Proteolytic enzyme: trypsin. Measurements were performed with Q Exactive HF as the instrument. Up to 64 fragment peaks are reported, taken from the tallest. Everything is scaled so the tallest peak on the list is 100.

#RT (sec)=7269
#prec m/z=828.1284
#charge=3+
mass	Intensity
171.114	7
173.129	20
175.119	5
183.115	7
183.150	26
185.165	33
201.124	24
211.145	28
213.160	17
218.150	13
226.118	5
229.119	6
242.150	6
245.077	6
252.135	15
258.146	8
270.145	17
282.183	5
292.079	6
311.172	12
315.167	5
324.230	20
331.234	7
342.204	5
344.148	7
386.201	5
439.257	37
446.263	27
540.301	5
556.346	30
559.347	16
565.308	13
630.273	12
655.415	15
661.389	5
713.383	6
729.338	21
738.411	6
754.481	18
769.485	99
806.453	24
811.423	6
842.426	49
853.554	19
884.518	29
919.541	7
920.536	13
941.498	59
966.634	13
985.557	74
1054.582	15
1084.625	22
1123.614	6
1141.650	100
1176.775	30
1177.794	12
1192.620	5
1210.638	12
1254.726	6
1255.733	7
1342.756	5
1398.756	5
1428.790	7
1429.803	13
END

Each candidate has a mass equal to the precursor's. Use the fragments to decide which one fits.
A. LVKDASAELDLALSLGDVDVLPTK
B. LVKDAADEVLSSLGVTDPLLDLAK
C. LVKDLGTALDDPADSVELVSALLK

B
b and y ions with a match: 1 for A, 17 for B and 1 for C.

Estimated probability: 0.99
Marked peaks: 171.114 (internal LG), 183.150 (internal PL-28), 185.165 (a2), 201.124 (y2-17), 211.145 (internal PL), 213.160 (b2), 218.150 (y2), 229.119 (internal EV), 245.077 (internal DE), 258.146 (internal SLG), 315.167 (internal KDA), 324.230 (b3-17), 331.234 (y3), 342.204 (internal EVL), 344.148 (internal DEV), 386.201 (internal KDAA), 439.257 (b4-17), 446.263 (y4), 559.347 (y5), 713.383 (b7), 769.485 (y7), 842.426 (b8), 884.518 (y8), 941.498 (b9), 985.557 (y9), 1054.582 (b10), 1084.625 (y10), 1123.614 (b11-18), 1141.650 (y11), 1210.638 (b12-18), 1254.726 (y12), 1255.733 (y12 13C), 1398.756 (b14), 1428.790 (y14), 1429.803 (y14 13C)